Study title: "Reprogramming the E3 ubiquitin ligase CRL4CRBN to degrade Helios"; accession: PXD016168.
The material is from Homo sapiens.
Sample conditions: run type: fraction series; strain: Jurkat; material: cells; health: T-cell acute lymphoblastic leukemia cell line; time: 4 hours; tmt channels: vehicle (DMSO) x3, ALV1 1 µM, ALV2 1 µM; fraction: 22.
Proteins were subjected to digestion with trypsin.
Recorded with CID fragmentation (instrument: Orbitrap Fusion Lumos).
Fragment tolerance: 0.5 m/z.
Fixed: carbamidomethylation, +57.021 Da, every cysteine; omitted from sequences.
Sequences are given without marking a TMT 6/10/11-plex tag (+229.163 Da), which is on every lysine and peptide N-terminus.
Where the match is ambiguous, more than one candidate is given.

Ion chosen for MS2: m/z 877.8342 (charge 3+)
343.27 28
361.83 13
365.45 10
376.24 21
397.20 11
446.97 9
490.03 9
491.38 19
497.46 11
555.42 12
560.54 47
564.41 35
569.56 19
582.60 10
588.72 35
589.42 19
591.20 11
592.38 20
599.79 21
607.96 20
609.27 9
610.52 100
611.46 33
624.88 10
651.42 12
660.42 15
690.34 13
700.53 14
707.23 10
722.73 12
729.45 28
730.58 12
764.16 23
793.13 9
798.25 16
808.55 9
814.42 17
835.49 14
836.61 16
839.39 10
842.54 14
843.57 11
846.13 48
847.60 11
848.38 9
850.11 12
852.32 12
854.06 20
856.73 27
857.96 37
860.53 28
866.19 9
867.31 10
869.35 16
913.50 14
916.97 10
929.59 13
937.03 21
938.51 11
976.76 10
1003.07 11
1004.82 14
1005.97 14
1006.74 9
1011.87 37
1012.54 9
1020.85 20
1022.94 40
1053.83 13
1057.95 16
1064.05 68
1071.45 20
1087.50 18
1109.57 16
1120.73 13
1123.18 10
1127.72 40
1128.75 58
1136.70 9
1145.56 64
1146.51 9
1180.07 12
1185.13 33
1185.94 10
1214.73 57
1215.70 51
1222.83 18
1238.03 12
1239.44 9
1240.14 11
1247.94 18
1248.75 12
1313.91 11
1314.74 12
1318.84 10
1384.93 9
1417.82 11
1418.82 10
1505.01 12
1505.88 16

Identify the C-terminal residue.
Lysine (K)

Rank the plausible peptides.
1) LPGIPQGNLGAAVSPTSIHTDK (0.99)

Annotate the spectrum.
b4 = 610.52, y21 2+ = 1145.56, b21 2+ = 1128.75, y9 = 1214.73, y9 iso1 = 1215.70, b9 2+ = 560.54, y8 = 1127.72, y18 2+ = 1011.87, y8 2+ = 564.41, b4 iso1 = 611.46, b1 = 343.27, y4 = 729.45, y1 = 376.24, y3 = 592.38, b19 2+ = 1020.85, y2 = 491.38, b6 = 835.49, y5 = 842.54, y6 = 929.59, b16 2+ = 852.32, y4 iso1 = 730.58, b14 = 1505.01, b13 = 1417.82, y10 = 1313.91, b3 = 497.46, y4 2+ = 365.45, b13 iso1 = 1418.82, b12 = 1318.84

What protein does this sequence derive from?
Transcription factor SOX-5 (SOX5, P35711), residues 357 to 378.

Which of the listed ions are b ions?
b1, b3, b4, b6, b9, b12, b13, b14, b16, b19 and b21.

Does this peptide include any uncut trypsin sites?
Count: 0.